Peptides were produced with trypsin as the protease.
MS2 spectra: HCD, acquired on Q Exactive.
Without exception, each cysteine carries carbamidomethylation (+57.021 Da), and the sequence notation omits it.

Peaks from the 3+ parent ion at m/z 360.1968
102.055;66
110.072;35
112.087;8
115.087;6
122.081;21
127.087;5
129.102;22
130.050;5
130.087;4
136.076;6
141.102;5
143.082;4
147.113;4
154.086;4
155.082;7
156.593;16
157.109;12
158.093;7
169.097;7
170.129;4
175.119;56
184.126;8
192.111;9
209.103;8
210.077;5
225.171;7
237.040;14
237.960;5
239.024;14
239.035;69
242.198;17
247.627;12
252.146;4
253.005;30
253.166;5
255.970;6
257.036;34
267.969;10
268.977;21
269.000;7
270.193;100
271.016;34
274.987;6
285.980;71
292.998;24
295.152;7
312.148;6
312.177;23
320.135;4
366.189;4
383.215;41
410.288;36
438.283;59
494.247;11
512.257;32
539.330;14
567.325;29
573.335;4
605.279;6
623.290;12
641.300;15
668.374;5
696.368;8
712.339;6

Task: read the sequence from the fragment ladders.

Precursor m/z = 360.1968, charge = 3+, neutral mass = 1077.569 Da.

Stepping through the y ions from the C-terminus, beginning from water plus a proton (19.018):
y1 175.119: +156.101 = R
y2 312.177: +137.058 = H
y3 383.215: +71.038 = A
y4 512.257: +129.042 = E
y5 641.300: +129.043 = E
y6 712.339: +71.039 = A
Subtract the last y ion from the whole peptide (MH+): 366.24 = an unread stretch

b series, reading in from the N-terminus, initial value a proton (1.007):
b2 270.193: +269.186 = possibly L/I + R (order not shown)
b4 438.283: +168.090 = possibly A + P (order not shown)
b5 567.325: +129.042 = E
b6 696.368: +129.043 = E
(MH+ - H2O) less the final b ion: 364.20 = an unread stretch

From b 270.193, y 712.339 and the neutral mass: 97.05 = P

Putting the steps together: {269.186}PAEEAHR. This is not a full sequence.

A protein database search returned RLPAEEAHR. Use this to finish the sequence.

269.186: RL, 269.185 by calculation
Calculated mass 1077.568 Da; observed 1077.569 Da.

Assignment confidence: 99%
Assigned peaks:
102.06 Imm-E
110.07 Imm-H
112.09 Imm-R-NH3
127.09 b2-NH3^2+
141.10 internal-PA-CO
156.59 y2^2+
157.11 y1-H2O
158.09 y1-NH3
169.10 internal-PA
175.12 y1
184.13 b3^2+
192.11 y3^2+
209.10 internal-AH
242.20 a2
247.63 y4-H2O^2+
253.17 b2-NH3
270.19 b2
295.15 y2-NH3
312.15 y5-H2O^2+
312.18 y2
366.19 y3-NH3
383.22 y3
410.29 a4
438.28 b4
494.25 y4-H2O
512.26 y4
539.33 a5
567.33 b5
623.29 y5-H2O
641.30 y5
668.37 a6
696.37 b6
712.34 y6